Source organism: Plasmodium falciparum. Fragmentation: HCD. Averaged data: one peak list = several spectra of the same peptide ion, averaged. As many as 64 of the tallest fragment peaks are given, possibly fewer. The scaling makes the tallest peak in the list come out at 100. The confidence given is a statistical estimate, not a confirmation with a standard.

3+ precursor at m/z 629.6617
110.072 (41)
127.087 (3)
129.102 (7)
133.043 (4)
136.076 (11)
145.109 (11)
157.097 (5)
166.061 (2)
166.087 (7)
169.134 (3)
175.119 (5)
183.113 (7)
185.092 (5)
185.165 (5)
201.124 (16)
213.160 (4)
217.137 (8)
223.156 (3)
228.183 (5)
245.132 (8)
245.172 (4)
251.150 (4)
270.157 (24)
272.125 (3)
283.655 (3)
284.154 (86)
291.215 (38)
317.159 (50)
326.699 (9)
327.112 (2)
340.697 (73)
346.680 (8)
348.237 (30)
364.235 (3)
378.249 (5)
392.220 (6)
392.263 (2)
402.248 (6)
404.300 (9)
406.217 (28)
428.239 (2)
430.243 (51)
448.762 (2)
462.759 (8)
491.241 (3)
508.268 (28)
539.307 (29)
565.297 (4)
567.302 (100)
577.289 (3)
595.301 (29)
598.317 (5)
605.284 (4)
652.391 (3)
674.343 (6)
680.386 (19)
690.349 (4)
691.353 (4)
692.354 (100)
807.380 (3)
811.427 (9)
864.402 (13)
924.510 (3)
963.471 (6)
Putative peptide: (itraq4)-GDIHIMLVGDPSC(cam)GK(itraq4) (99%)
PTMs: an iTRAQ 4-plex tag on the N-terminus, carbamidomethylation on C13 and an iTRAQ 4-plex tag on K15 | Formula: C75[13C]6H135N21[15N]2O24S2 | Theoretical neutral mass: 1885.9634 Da | Matched intensity: 85% | Backbone bonds with an ion: 13 of 14 | Order taken from the database: G1-D2
Fragment assignments:
110.072 (41) [imm H]
127.087 (3) [?]
129.102 (7) [internal-VG-CO]
133.043 (4) [imm C(cam)]
136.076 (11) [?]
145.109 (11) [whole tag]
157.097 (5) [internal-VG]
166.061 (2) [?]
166.087 (7) [?]
169.134 (3) [?]
175.119 (5) [?]
183.113 (7) [?]
185.092 (5) [internal-PS]
185.165 (5) [internal-LV-CO]
201.124 (16) [?]
213.160 (4) [internal-LV]
217.137 (8) [internal-IM-CO]
223.156 (3) [internal-IH-CO]
228.183 (5) [?]
245.132 (8) [internal-IM]
245.172 (4) [?]
251.150 (4) [internal-IH]
270.157 (24) [?]
272.125 (3) [internal-VGD]
283.655 (3) [?]
284.154 (86) [b(4)++]
291.215 (38) [y(1)]
317.159 (50) [b(2)]
326.699 (9) [?]
327.112 (2) [?]
340.697 (73) [b(5)++]
346.680 (8) [y(5)++]
348.237 (30) [y(2)]
364.235 (3) [internal-IHI]
378.249 (5) [?]
392.220 (6) [?]
392.263 (2) [?]
402.248 (6) [a(3)]
404.300 (9) [?]
406.217 (28) [b(6)++]
428.239 (2) [?]
430.243 (51) [b(3)]
448.762 (2) [?]
462.759 (8) [b(7)++]
491.241 (3) [y(3)-NH3]
508.268 (28) [y(3)]
539.307 (29) [a(4)]
565.297 (4) [?]
567.302 (100) [b(4)]
577.289 (3) [y(4)-H2O]
595.301 (29) [y(4)]
598.317 (5) [b(10)++]
605.284 (4) [?]
652.391 (3) [a(5)]
674.343 (6) [y(5)-H2O]
680.386 (19) [b(5)]
690.349 (4) [?]
691.353 (4) [?]
692.354 (100) [y(5)]
807.380 (3) [y(6)]
811.427 (9) [b(6)]
864.402 (13) [y(7)]
924.510 (3) [b(7)]
963.471 (6) [y(8)]